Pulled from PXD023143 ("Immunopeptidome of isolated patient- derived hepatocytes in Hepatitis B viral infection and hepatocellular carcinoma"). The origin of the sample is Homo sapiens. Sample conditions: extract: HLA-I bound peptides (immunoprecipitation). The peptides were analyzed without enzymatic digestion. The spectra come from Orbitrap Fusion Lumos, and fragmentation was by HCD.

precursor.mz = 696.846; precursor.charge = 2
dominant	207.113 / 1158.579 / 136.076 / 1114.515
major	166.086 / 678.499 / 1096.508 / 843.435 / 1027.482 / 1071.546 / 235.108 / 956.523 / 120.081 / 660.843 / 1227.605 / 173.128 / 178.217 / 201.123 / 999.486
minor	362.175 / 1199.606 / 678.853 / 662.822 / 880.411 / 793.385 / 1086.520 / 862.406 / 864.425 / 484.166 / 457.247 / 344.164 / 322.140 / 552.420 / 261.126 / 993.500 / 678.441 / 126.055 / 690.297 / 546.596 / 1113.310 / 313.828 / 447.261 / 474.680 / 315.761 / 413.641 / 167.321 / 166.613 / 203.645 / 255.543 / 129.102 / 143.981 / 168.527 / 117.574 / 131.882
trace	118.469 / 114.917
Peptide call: AYSDLSRAYSLF (confident)
PTMs: none | Elemental formula: C64H93N15O20 | Backbone bonds with an ion: 9 of 11 | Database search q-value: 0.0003 | From protein: Serum amyloid P-component (APCS, P02743) | Position in protein: 58-69 | Organism: Homo sapiens | Order not fixed by the main ion series: A1-Y2, S6-R7
Fragment ions: 166.09 y1, 843.44 y7, 956.52 y8, 1071.55 y9, 1158.58 y10, 235.11 b2, 322.14 b3, 793.39 b7, 864.43 b8, 1027.48 b9, 1114.52 b10, 1227.61 b11, 1096.51 b10-18, 207.11 a2, 999.49 a9, 1086.52 a10, 1199.61 a11, 173.13 int LS-28, 201.12 int LS, 120.08 Imm-F, 136.08 Imm-Y